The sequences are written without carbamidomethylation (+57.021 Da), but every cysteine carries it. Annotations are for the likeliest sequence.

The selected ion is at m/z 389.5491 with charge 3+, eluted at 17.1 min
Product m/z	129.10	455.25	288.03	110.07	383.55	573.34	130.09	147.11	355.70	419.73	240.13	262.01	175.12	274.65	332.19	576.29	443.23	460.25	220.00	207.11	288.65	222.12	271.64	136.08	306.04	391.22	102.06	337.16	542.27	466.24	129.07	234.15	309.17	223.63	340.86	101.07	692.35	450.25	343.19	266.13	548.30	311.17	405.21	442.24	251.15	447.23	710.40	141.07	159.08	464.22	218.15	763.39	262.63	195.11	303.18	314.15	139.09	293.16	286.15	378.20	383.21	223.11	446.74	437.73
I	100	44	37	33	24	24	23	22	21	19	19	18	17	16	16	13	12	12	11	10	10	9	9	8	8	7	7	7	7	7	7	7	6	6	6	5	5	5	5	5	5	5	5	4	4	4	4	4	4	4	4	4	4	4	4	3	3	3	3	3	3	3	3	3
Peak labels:
147.11 y1
218.15 y2
332.19 y4
460.25 y5
573.34 y6
710.40 y7
355.70 y7^2+
391.22 y8^2+
419.73 y9^2+
455.25 y10^2+
446.74 b9^2+
129.10 y1-18
130.09 y1-17
443.23 y5-17
240.13 b2-18
311.17 b3-18
576.29 b6-18
288.65 b6-18^2+
437.73 b9-18^2+
466.24 b10-18^2+
102.06 a1
383.55 p-18^3+
129.07 int(AG)
251.15 int(HL)
266.13 int(GAH)
314.15 int(QGGA)
337.16 int(AGAH)
450.25 int(AHLQ)
101.07 imm Q
110.07 imm H
Assignment: EKAGAHLQGGAK
Posterior probability: 99%
PTMs: none | Molecular formula: C49H83N17O16 | Theoretical neutral mass: 1165.6204 Da | Error: +4.4 ppm | Matched intensity: 65% | Backbone bonds with an ion: 10 of 11 | Taxon: Homo sapiens | Stretches of unproven order: E1-K2

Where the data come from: Sample species: Homo sapiens. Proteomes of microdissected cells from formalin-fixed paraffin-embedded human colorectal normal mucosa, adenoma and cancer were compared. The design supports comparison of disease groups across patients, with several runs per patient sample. Experimental condition: material: colorectal tissue, microdissected cells (FFPE); clinical group: adenoma. Peptides were fragmented with HCD.